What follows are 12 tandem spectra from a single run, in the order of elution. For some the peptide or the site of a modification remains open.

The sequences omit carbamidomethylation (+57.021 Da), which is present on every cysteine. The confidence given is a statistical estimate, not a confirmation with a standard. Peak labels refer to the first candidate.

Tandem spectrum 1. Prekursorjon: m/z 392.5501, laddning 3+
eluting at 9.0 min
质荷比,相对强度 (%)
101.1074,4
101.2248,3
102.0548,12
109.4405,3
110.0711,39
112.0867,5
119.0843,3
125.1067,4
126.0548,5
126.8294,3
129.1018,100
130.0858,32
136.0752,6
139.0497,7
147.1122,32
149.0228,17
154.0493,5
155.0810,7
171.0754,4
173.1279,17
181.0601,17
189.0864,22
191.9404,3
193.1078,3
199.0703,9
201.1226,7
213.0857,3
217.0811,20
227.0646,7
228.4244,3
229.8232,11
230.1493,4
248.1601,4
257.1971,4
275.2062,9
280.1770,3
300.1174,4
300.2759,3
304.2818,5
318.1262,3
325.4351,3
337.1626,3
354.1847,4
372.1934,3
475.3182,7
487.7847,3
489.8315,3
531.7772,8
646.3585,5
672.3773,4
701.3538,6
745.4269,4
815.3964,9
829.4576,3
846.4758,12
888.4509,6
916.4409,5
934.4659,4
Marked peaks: 147.1122 y1 +K; 248.1601 y2 +T; 646.3585 y5 +RQN; 745.4269 y6 +V; 846.4758 y7 +T; 531.7772 y9++ +SE; 201.1226 b2 +LS; 129.1018 y1-H2O; 130.0858 y1-NH3; 230.1493 y2-H2O; 829.4576 y7-NH3; 173.1279 a2; 300.1174 SET-H2O internal; 318.1262 SET internal; 101.1074 immonium K; 102.0548 immonium E; 112.0867 immonium R-NH3
Leading candidate: LSETVRQNTK
P(correct): 99%
Not ruled out: none close
Modified residues: none
Molecular formula: C48H86N16O18
Precursor mass error: -1.8 ppm
Bond coverage: 7 of 9
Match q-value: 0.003

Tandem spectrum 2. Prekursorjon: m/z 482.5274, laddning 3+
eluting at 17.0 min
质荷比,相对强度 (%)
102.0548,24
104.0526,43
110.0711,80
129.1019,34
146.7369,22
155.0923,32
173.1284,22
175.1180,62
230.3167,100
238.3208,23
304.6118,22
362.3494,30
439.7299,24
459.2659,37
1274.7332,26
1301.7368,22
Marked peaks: 175.1180 y1 +R; 102.0548 immonium E; 104.0526 immonium M
Leading candidate: TTSSM(ox)EPNEM(ox)MR
P(correct): 30%
Not ruled out: TTSSM(ox)EPNEMM(ox)R 20%; TTSSMEPNEM(ox)M(ox)R 10%
The site of the modification is ambiguous.

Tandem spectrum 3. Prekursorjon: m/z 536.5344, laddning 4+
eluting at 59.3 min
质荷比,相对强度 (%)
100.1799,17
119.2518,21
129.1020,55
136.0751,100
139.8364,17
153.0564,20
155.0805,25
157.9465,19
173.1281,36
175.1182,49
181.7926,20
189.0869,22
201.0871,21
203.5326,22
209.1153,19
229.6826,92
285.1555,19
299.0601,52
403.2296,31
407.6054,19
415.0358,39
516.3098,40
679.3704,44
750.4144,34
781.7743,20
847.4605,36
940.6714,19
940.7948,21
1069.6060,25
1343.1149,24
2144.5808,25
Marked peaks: 175.1182 y1 +R; 403.2296 y3 +LD; 516.3098 y4 +L; 679.3704 y5 +Y; 750.4144 y6 +A; 847.4605 y7 +P; 136.0751 immonium Y
Leading candidate: QKNDEKTPQGAVPAYLLDR
P(correct): 90%
Not ruled out: none close
Modified residues: none
Molecular formula: C93H151N27O31
Precursor mass error: +0.7 ppm
Bond coverage: 6 of 18
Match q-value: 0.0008

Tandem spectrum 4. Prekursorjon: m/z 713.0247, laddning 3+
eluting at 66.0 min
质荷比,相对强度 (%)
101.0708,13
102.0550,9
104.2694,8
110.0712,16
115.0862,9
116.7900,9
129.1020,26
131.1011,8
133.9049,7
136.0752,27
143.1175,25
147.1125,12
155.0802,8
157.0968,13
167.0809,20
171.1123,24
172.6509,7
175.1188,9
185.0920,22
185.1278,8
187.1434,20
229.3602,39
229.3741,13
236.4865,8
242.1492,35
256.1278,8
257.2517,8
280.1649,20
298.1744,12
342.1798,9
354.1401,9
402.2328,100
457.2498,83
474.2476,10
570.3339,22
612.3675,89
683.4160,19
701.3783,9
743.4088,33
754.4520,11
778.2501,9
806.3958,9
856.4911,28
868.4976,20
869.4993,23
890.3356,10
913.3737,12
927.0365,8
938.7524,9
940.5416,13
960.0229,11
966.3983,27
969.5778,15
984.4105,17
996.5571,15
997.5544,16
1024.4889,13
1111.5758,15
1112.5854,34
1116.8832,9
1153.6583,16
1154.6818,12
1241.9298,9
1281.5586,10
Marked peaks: 147.1125 y1 +K; 402.2328 y4 +PGT; 612.3675 y6 +PL; 743.4088 y7 +M; 856.4911 y8 +L; 969.5778 y9 +L; 1153.6583 y11 +PS; 913.3737 b9; 984.4105 b10 +A; 129.1020 y1-H2O; 298.1744 y6-NH3++; 966.3983 b10-H2O; 256.1278 SAP internal; 101.0708 immonium Q; 110.0712 immonium H
Leading candidate: TSNSQHGNSAPSLLMPLPGTK
P(correct): 90%
Not ruled out: none close
Modified residues: none
Molecular formula: C90H149N27O31S
Precursor mass error: -5.2 ppm
Bond coverage: 8 of 20
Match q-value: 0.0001

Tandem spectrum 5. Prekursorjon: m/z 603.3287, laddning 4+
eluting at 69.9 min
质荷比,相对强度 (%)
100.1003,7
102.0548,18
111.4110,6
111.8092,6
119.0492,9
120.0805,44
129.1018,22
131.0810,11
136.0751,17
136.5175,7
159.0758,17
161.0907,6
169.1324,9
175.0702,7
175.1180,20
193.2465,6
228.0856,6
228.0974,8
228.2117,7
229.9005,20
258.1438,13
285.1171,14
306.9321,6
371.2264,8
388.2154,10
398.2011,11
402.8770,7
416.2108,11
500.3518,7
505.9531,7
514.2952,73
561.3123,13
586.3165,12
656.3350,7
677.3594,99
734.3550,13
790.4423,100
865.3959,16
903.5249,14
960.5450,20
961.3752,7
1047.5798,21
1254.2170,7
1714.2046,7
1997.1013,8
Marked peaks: 175.1180 y1 +R; 790.4423 y6; 903.5249 y7 +I; 258.1438 b3 +GIS; 102.0548 immonium E; 120.0805 immonium F; 136.0751 immonium Y
Leading candidate: GISKKLTEETQEYILNLFQR
P(correct): 60%
Not ruled out: none close

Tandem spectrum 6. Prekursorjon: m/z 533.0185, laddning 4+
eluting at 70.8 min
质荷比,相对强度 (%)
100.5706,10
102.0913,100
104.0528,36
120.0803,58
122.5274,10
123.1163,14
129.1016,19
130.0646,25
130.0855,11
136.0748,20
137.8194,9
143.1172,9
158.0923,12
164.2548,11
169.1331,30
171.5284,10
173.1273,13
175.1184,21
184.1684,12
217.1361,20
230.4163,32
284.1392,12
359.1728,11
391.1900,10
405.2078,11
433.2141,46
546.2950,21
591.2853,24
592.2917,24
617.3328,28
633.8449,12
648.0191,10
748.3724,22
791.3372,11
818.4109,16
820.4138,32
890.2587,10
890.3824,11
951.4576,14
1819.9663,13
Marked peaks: 175.1184 y1 +R; 433.2141 y4 +GNS; 546.2950 y5 +L; 617.3328 y6 +A; 748.3724 y7 +M; 158.0923 y1-NH3; 104.0528 immonium M
Leading candidate: HKSSLNSSPWSGLMALGNSR
P(correct): 90%
Not ruled out: none close
Modified residues: none
Molecular formula: C90H145N29O29S
Precursor mass error: -1.6 ppm
Bond coverage: 5 of 19
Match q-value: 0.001
Likely interfering peptide: LMNLWTER, charge 2, m/z 531.77; its peaks: 359.1728 b3; 405.2078 y3; 591.2853 y4; 818.4109 y6

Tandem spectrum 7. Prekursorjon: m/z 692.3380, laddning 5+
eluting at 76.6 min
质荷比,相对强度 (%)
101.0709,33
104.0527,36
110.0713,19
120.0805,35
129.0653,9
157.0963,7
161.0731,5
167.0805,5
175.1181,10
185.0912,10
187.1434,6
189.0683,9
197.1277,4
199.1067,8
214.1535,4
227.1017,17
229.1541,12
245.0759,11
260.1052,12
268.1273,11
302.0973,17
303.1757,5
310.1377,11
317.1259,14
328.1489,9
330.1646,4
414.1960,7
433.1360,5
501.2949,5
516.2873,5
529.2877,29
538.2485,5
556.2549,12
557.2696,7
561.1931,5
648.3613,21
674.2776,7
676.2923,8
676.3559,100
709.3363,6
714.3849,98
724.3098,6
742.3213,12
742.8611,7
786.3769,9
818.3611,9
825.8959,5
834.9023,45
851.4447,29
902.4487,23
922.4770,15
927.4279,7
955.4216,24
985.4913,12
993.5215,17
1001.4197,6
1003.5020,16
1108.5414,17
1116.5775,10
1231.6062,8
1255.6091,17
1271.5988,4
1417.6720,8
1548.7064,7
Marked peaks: 175.1181 y1 +R; 303.1757 y2 +Q; 516.2873 y4 +NV; 714.3849 y6 +PT; 851.4447 y7 +H; 922.4770 y8 +A; 993.5215 y9 +A; 1108.5414 y10 +D; 1255.6091 y11 +F; 742.8611 y13++ +TQ; 786.3769 y14++ +S; 834.9023 y15++ +P; 529.2877 b5; 676.3559 b6 +F; 902.4487 b8 +PE; 1003.5020 b9 +T; 1116.5775 b10 +L; 1231.6062 b11 +D; 1417.6720 b13 +EG; 709.3363 b13++; 1548.7064 b14 +M; 825.8959 y15-H2O++; 120.0805 b2-NH3++; 330.1646 b6-NH3++; 985.4913 b9-H2O; 501.2949 a5; 648.3613 a6; 157.0963 PS-CO internal; 161.0731 GM-CO internal; 167.0805 PS-H2O internal; 185.0912 PS internal; 189.0683 GM internal; 199.1067 PT internal; 227.1017 PE internal; 245.0759 DE internal; 260.1052 MQ internal; 302.0973 DEG internal; 310.1377 PET-H2O internal; 317.1259 GMQ internal; 328.1489 PET internal; 414.1960 PSTQ internal; 433.1360 DEGM internal; 556.2549 PETLD internal; 676.2923 PSTQFD internal; 101.0709 immonium Q; 104.0527 immonium M; 110.0713 immonium H
Leading candidate: VRAAMFPETLDEGMQIPSTQFDAAHPTNVQR
P(correct): 99%
Not ruled out: none close
Modified residues: none
Molecular formula: C149H233N43O48S2
Precursor mass error: -0.5 ppm
Bond coverage: 20 of 30
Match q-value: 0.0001

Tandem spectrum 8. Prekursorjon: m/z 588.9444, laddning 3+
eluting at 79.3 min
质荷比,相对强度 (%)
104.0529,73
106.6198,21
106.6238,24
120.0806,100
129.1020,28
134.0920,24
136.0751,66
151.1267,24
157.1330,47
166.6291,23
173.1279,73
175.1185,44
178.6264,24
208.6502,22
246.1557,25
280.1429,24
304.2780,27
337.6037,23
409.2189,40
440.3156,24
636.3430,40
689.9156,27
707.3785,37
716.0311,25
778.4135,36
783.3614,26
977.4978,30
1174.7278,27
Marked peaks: 175.1185 y1 +R; 246.1557 y2 +A; 409.2189 y3 +Y; 636.3430 y5 +NL; 707.3785 y6 +A; 778.4135 y7 +A; 157.1330 a2; 104.0529 immonium M; 120.0806 immonium F; 136.0751 immonium Y
Leading candidate: ALSGYCGFMAANLYAR
P(correct): 90%
Not ruled out: none close
Modified residues: only the fixed ones
Molecular formula: C78H117N21O22S2
Precursor mass error: -0.6 ppm
Bond coverage: 6 of 15
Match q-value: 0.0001

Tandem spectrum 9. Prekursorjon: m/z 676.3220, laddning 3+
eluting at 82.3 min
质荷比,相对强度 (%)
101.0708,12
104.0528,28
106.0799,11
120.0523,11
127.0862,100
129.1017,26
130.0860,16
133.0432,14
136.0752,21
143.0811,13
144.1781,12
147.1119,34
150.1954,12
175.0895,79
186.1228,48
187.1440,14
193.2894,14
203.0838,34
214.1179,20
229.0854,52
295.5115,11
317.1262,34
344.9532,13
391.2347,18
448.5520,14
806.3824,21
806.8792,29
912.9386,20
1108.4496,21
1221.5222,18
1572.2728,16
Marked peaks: 147.1119 y1 +K; 391.2347 y3 +LM; 806.3824 y13++; 912.9386 y15++ +NV; 203.0838 b2 +AM; 317.1262 b3 +N; 129.1017 y1-H2O; 130.0860 y1-NH3; 175.0895 a2; 104.0528 immonium M; 136.0752 immonium Y; 806.8792 y13++ isotope
Leading candidate: AMNVLTEAEERYNDLMK
P(correct): 90%
Not ruled out: none close
Modified residues: none
Molecular formula: C85H139N23O30S2
Precursor mass error: -2.9 ppm
Bond coverage: 5 of 16
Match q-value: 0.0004

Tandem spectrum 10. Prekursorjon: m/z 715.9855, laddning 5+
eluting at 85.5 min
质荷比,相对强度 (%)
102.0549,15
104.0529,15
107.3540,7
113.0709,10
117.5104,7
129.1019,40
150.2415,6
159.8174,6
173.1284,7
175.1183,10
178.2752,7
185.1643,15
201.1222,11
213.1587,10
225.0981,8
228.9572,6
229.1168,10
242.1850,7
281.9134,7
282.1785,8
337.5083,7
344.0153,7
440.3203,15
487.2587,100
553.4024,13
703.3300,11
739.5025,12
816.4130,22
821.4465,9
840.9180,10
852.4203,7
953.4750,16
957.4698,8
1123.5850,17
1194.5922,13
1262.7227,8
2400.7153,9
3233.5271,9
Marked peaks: 175.1183 y1 +R; 487.2587 y4 +PSQ; 703.3300 y6 +TD; 816.4130 y7 +L; 953.4750 y8 +H; 1123.5850 y10 +GL; 840.9180 y16++; 213.1587 b2 +VL; 440.3203 b4 +KV; 553.4024 b5 +L; 739.5025 b7 +SV; 185.1643 a2; 173.1284 LS-CO internal; 201.1222 LS internal; 229.1168 VE internal; 242.1850 LK internal; 282.1785 PAI internal; 102.0549 immonium E; 104.0529 immonium M
Leading candidate: VLKVLSVCSSNKPAIVEAGGMQALGLHLTDPSQR
P(correct): 90%
Not ruled out: none close
Modified residues: only the fixed ones
Molecular formula: C154H263N45O48S2
Precursor mass error: -1.5 ppm
Bond coverage: 11 of 33
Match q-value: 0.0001

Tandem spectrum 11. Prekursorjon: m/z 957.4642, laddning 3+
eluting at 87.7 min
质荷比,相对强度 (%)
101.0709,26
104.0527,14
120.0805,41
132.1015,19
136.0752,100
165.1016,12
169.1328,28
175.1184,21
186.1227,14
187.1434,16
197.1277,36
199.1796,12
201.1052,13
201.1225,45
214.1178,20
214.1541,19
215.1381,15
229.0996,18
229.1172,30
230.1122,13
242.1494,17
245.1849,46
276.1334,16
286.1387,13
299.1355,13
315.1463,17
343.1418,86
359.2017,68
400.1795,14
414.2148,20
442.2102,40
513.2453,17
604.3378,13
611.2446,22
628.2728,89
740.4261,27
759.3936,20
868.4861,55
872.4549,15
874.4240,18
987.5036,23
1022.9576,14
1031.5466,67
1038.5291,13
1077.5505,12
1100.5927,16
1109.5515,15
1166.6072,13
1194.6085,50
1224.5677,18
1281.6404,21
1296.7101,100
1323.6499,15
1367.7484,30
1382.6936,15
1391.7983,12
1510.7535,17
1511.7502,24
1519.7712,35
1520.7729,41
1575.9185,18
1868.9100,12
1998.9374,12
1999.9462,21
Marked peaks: 132.1015 y1 +I; 245.1849 y2 +L; 872.4549 y8; 740.4261 b6; 868.4861 b7 +Q; 1031.5466 b8 +Y; 1194.6085 b9 +Y; 1281.6404 b10 +S; 1382.6936 b11 +T; 1510.7535 b12 +Q; 1998.9374 b16; 199.1796 a2; 286.1387 VAD internal; 343.1418 PMN internal; 400.1795 NVAD internal; 442.2102 PMNV internal; 513.2453 PMNVA internal; 628.2728 PMNVAD internal; 101.0709 immonium Q; 104.0527 immonium M; 136.0752 immonium Y; 1511.7502 b12 isotope; 1999.9462 b16 isotope
Leading candidate: ILRDIEQYYSTQIDEMPMNVADLI
P(correct): 90%
Not ruled out: none close
Modified residues: none
Molecular formula: C126H200N30O42S2
Precursor mass error: -5.9 ppm
Bond coverage: 10 of 23
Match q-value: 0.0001

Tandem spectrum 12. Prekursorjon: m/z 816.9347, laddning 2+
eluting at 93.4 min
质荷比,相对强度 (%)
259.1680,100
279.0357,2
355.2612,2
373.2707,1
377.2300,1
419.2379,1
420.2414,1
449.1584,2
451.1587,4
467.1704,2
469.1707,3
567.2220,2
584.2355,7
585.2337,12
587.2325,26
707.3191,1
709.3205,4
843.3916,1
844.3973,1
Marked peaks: 709.3205 y5
Leading candidate: ALGEVDILLTWM(ox)QK
P(correct): 60%
Not ruled out: none close

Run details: The sample analysed here came from Homo sapiens. Sample details: strain: HEK293T; material: cells, streptavidin pull-down of biotinylated proteins; treatment: biotin; dose: 500 µM biotin; time: 0.5 h biotin labelling; medium: DMEM with 10% fetal bovine serum. Proteolysis was carried out with trypsin. Fragmentation was carried out by HCD, with LTQ Orbitrap Velos as the instrument.